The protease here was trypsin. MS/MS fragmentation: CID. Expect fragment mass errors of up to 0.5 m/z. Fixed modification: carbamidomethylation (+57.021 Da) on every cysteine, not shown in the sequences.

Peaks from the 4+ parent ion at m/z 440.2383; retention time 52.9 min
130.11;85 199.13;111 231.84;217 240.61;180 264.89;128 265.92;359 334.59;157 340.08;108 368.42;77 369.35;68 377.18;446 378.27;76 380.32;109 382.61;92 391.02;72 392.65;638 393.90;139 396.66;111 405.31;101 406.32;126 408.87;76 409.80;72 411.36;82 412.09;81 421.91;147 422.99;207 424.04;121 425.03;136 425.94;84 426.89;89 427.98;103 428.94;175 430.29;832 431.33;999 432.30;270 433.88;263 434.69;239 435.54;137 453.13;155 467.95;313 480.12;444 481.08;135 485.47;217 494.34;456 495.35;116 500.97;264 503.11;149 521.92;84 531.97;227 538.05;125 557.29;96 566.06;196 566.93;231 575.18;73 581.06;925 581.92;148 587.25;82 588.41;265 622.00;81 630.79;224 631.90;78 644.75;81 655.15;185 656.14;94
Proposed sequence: QEVLLGHLDWSPVHK [high, 98%]
PTMs: none
Formula: C81H124N22O22
Matched intensity: 28%
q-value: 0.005
Precursor neutral mass: 1756.924 Da
Order not shown by the fragments: Q1-V3, G6-D9, W10-S11, P12-K15
Identified fragments: 430.29 -> y_11+++, 392.65 -> y_10+++, 494.34 -> b_9-H2O++, 377.18 -> y_6++, 480.12 -> y_4, 467.95 -> y_12+++, 588.41 -> y_10++, 481.08 -> y_4 isotope, 644.75 -> y_11++